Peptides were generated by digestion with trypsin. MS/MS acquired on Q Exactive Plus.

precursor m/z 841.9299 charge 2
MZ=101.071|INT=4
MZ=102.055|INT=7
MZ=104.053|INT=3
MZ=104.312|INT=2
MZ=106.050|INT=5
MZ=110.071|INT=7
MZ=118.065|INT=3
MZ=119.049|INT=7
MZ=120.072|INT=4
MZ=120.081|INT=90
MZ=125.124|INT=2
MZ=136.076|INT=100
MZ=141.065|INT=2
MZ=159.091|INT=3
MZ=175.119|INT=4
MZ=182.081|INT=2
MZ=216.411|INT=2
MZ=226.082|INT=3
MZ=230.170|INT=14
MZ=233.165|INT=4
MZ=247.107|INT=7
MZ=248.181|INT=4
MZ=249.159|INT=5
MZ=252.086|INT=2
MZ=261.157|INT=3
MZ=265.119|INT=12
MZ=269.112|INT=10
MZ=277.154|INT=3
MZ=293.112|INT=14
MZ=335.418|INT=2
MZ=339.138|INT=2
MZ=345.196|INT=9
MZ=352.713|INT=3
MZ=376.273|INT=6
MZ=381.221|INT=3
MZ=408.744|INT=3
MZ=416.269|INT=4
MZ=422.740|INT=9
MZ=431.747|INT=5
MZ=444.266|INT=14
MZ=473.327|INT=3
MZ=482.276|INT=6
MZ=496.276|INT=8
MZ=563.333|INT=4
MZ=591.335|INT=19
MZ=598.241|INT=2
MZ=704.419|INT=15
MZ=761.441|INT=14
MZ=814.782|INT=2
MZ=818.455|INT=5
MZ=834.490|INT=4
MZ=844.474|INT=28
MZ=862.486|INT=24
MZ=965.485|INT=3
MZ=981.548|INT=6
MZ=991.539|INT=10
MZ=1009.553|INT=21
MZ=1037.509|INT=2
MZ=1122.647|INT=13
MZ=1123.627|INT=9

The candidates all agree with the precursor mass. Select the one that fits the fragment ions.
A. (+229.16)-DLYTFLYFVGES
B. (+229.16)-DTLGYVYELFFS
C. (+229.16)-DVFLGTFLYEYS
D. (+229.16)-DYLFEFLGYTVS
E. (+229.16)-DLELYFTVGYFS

Answer: C
Matching b and y ions: 2 for A, 2 for B, 10 for C, 2 for D and 2 for E.

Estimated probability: 0.99
Identified fragments: 102.055 [immonium E], 106.050 [y1], 120.081 [immonium F], 136.076 [immonium Y], 230.170 [whole tag], 249.159 [internal-LY-CO], 265.119 [internal-YE-CO], 269.112 [y2], 277.154 [internal-LY], 293.112 [internal-YE], 345.196 [b1], 416.269 [a2], 444.266 [b2], 563.333 [a3], 591.335 [b3], 704.419 [b4], 761.441 [b5], 834.490 [a6], 844.474 [b6-H2O], 862.486 [b6], 991.539 [b7-H2O], 1009.553 [b7], 1122.647 [b8]